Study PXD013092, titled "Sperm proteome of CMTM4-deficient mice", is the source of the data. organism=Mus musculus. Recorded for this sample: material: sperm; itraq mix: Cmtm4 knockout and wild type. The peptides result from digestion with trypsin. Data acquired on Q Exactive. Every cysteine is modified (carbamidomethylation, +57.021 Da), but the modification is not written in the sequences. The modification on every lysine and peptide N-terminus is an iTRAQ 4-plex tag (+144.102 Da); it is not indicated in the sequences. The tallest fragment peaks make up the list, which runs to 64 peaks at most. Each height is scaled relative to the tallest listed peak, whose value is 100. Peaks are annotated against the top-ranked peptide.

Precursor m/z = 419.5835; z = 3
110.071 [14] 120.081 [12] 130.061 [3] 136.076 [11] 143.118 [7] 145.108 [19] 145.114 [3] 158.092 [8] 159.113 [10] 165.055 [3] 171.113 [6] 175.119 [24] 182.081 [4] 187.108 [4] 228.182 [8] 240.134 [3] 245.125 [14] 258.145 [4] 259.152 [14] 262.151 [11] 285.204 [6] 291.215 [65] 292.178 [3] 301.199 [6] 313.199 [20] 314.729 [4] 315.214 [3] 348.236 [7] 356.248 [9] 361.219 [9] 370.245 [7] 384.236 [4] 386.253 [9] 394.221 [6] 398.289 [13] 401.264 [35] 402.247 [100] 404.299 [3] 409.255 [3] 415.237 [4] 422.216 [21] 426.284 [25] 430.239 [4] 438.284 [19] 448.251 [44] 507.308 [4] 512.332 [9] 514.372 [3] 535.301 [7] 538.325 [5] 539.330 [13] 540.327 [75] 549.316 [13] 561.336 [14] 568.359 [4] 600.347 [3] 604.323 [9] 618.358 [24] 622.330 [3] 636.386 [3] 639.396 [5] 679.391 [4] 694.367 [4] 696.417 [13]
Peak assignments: 145.11 tag ion, 158.09 y1-NH3, 175.12 y1, 240.13 GLS-H2O internal, 245.13 y2-NH3, 258.15 GLS internal, 262.15 y2, 285.20 a2, 313.20 b2, 361.22 y3, 398.29 a3, 426.28 b3, 430.24 y4-H2O, 448.25 y4, 512.33 a4, 540.33 b4, 561.34 y5, 600.35 y6-H2O, 618.36 y6, 639.40 b5, 679.39 b6-NH3, 696.42 b6
First choice: PAINVGLSVSR (prob. 99%)
PTMs: only the fixed ones | Formula: C52[13C]3H97N16[15N]O16 | Monoisotopic mass: 1255.7370 Da | Mass error: -6.6 ppm | Share of listed intensity explained: 42% | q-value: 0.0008 | Measured neutral mass: 1255.729 Da